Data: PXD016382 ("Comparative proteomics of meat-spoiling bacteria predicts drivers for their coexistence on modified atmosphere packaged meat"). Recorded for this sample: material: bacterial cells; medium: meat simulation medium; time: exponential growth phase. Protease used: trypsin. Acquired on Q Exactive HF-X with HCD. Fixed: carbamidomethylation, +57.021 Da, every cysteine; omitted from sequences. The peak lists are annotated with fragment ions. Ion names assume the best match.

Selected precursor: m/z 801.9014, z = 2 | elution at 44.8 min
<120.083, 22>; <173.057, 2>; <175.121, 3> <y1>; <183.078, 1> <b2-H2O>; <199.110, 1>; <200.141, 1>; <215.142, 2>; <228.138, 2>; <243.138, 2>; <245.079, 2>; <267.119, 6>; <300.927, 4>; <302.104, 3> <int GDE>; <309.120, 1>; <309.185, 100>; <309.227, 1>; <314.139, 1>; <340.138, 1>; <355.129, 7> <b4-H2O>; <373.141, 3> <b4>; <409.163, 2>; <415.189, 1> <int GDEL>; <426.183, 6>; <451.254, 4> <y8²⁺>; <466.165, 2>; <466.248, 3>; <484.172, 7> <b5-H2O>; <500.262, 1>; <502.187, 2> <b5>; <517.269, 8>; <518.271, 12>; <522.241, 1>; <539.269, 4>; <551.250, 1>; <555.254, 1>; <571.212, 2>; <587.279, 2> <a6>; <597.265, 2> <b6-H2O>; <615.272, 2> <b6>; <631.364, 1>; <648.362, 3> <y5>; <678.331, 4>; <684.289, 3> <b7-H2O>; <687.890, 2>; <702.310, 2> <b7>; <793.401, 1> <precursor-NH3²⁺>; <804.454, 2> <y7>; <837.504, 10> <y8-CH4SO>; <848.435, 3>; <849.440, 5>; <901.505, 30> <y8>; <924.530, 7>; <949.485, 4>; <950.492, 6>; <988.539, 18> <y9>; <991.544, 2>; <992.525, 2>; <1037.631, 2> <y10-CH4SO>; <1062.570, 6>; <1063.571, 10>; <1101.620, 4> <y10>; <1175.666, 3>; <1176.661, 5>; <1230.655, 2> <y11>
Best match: EAGDELSPGVNM[Oxidation]LVR
Estimated confidence: 0.99
Precursor mass error: +10.2 ppm
Explained intensity: 32%
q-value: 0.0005
Residues whose order the peaks leave open: E1-D4, G9-V10, N11-V14